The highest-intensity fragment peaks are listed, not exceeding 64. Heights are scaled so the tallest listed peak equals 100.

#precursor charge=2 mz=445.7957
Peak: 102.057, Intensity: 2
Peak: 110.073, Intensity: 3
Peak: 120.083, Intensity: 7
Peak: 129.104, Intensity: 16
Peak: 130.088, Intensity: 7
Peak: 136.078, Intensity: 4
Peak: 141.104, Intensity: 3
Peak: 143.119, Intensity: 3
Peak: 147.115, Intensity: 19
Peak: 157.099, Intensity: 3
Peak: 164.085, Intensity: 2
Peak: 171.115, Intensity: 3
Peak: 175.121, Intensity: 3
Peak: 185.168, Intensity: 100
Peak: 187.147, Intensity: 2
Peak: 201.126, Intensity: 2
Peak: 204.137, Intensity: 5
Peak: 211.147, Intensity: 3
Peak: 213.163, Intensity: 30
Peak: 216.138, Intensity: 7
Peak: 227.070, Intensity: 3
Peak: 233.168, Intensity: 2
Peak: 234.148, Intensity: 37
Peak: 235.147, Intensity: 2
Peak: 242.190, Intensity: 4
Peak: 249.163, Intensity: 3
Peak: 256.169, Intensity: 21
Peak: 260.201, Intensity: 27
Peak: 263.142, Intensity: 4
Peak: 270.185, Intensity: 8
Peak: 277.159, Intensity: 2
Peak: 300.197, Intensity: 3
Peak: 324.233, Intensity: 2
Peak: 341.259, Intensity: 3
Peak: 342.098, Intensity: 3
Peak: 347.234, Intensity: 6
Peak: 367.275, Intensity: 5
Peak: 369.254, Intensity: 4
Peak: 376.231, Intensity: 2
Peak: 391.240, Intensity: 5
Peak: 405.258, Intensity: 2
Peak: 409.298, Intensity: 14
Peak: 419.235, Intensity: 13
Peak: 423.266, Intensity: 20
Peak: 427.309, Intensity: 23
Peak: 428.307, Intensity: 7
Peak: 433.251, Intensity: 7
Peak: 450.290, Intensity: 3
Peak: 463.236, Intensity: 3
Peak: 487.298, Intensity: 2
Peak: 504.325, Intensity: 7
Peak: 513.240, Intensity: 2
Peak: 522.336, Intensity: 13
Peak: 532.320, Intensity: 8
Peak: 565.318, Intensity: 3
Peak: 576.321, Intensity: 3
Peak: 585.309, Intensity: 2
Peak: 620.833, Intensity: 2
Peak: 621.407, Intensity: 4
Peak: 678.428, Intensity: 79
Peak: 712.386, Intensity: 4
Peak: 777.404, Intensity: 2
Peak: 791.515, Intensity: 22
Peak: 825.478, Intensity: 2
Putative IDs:
#1 VLGVVYLK [almost certain, 99%]
Explained intensity: 69%
Bonds covered: 7 of 7
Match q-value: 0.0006
Ions assigned:
y1-H2O 129.104
y1-NH3 130.088
Imm-Y 136.078
int(LG-CO) 143.119
y1 147.115
int(GV) 157.099
int(LG) 171.115
a2 185.168
b2 213.163
int(VY-CO) 235.147
a3 242.190
int(YL-CO) 249.163
int(GVV) 256.169
y2 260.201
int(VY) 263.142
b3 270.185
int(YL) 277.159
a4 341.259
b4 369.254
int(VYL) 376.231
y3-H2O 405.258
int(GVVY) 419.235
y3 423.266
y4-H2O 504.325
y4 522.336
y5 621.407
y6 678.428
y7 791.515

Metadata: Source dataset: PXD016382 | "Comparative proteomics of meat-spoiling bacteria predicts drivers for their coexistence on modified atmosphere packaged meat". The sample: material: bacterial cells; medium: meat simulation medium; time: exponential growth phase. The peptides result from digestion with trypsin. Instrument and fragmentation method: Q Exactive HF-X, HCD.